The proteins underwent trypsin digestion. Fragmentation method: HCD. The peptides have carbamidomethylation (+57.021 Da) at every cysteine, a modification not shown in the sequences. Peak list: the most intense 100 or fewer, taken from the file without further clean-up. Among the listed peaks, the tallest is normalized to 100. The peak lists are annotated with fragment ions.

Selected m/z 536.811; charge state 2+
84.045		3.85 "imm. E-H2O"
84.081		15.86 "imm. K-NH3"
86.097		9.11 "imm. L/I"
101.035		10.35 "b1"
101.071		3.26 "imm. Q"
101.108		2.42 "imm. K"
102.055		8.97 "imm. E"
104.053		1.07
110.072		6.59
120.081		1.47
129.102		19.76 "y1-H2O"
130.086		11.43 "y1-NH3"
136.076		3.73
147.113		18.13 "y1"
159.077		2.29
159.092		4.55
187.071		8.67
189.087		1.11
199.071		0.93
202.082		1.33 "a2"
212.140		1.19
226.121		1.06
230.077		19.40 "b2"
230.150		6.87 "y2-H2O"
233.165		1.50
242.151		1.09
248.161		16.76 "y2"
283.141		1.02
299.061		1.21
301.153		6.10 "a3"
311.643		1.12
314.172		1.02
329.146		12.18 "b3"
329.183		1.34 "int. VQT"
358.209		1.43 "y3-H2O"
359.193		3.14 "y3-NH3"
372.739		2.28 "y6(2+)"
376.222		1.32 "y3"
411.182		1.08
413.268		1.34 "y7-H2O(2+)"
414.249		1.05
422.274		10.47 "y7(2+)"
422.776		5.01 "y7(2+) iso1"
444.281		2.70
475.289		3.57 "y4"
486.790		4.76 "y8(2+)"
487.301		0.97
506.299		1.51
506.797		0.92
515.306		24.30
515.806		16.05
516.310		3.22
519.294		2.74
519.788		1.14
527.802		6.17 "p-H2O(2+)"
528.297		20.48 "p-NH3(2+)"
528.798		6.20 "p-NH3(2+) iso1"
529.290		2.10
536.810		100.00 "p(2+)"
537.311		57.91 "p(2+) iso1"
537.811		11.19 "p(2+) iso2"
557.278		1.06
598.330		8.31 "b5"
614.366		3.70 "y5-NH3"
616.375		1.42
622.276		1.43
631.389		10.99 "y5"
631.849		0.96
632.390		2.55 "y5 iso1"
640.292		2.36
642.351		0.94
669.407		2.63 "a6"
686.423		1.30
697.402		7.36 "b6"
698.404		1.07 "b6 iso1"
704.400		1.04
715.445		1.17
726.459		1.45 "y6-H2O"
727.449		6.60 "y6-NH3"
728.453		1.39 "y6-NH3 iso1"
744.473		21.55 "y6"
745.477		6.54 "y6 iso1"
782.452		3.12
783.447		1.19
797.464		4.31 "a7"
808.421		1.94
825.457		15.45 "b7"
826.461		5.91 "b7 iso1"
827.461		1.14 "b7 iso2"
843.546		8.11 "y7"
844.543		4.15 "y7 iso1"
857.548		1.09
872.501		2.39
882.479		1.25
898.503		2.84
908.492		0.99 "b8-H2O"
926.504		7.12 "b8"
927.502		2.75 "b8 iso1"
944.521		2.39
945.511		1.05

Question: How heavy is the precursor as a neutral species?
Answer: It is 1071.607 Da, since (m/z − 1.00728) × 2 gives that value.

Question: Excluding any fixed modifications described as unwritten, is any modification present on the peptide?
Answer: Yes. Present: carbamylation on the N-terminus.

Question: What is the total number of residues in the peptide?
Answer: 9 residues.

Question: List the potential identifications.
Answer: (carb)-GEVLRVQTK
Confidence: 0.99
Close rivals: none close

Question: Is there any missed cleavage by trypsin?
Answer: missed=1; after R5.

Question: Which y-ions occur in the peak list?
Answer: y1, y2, y3, y4, y5, y6, y7 and y8.

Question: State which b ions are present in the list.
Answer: b1, b2, b3, b5, b6, b7 and b8.